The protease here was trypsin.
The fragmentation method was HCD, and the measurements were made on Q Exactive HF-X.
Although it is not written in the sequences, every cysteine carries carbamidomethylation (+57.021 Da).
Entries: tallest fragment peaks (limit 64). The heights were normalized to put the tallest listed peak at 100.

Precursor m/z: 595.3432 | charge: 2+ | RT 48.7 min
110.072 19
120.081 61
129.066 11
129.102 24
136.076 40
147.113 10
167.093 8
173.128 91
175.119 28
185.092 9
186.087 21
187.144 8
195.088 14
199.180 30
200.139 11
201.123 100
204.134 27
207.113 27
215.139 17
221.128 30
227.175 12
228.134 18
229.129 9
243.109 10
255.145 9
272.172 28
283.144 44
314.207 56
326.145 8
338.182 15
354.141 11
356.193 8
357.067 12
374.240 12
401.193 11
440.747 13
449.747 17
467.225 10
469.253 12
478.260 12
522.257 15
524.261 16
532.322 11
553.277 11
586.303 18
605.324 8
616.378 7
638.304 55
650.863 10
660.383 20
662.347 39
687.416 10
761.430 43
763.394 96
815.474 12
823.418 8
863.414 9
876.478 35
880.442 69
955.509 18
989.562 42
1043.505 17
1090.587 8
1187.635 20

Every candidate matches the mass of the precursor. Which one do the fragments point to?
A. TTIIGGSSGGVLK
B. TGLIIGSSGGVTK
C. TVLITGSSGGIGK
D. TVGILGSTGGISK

TVLITGSSGGIGK, listed as C.

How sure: secure
Peak identities: 147.113 -> y1; 204.134 -> y2; 374.240 -> y4; 605.324 -> y7; 662.347 -> y8; 763.394 -> y9; 876.478 -> y10; 989.562 -> y11; 201.123 -> b2; 314.207 -> b3; 129.102 -> y1-18; 173.128 -> a2; 228.134 -> int. GGI